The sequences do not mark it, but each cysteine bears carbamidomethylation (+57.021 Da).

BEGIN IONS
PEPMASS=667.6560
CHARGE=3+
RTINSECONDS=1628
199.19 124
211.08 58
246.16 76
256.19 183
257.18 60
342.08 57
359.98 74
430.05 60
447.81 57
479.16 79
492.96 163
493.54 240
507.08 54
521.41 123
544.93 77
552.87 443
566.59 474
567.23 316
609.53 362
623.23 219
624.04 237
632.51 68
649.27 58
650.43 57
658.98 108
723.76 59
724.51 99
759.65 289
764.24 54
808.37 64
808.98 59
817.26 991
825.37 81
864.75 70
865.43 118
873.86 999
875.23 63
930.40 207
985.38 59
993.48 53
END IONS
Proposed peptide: AAILDANDSHQTDTSSQVK, probability 99%
Mods: none
Formula: C81H133N25O34
Calculated mass: 1999.9447 Da
Bond coverage: 11 of 18
Order taken from the database: N7-D8, S9-H10, T14-Q17, V18-K19
Peak assignments: y16++ (873.86) | y15++ (817.26) | y11++ (609.53) | y14++ (759.65) | y17++ (930.40) | b3 (256.19) | y8 (865.43) | y2 (246.16) | y13++ (723.76) | y6 (649.27) | y7 (764.24) | y9 (993.48)

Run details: The sample was obtained from Mus musculus. Proteolytic enzyme: trypsin. Acquisition details: instrument Orbitrap Eclipse, fragmentation HCD. Expect fragment mass errors of up to 0.5 m/z.